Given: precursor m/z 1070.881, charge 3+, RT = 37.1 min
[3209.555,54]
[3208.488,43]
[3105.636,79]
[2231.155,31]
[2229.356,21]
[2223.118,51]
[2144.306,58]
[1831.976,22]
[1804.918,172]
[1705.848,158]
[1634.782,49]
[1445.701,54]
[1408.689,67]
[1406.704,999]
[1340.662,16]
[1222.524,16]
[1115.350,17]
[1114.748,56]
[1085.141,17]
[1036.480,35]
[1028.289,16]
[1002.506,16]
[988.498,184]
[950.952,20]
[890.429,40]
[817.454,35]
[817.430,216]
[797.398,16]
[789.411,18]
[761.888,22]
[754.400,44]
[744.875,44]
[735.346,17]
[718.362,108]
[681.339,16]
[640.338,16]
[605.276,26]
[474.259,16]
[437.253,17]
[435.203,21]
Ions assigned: 1406.704 y13+, 2223.118 y20+, 1340.662 y25++, 988.498 b11+, 1445.701 b15+, 1705.848 b17+, 1804.918 b18+, 744.875 y14-NH3++, 605.276 internal-PSVC(+71.04)F, 718.362 internal-PSVC(+71.04)FL
ID: VLSGSSSEAAVPSVC(+71.04)FLVPPPNQEAQEAVAR
How sure: doubtful, 35%
Also possible: anything else (leaning, 65%)
Neutral mass: 3209.621 Da

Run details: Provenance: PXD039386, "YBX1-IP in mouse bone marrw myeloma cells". This one is from Mus musculus. The sample: material: bone marrow myeloma cells; treatment: immunoprecipitation with anti-YBX1 antibody; extract: YBX1 immunoprecipitate, in-gel trypsin digest. Proteins were cut into peptides with trypsin. The fragmentation method was CID, and the measurements were made on Q Exactive HF.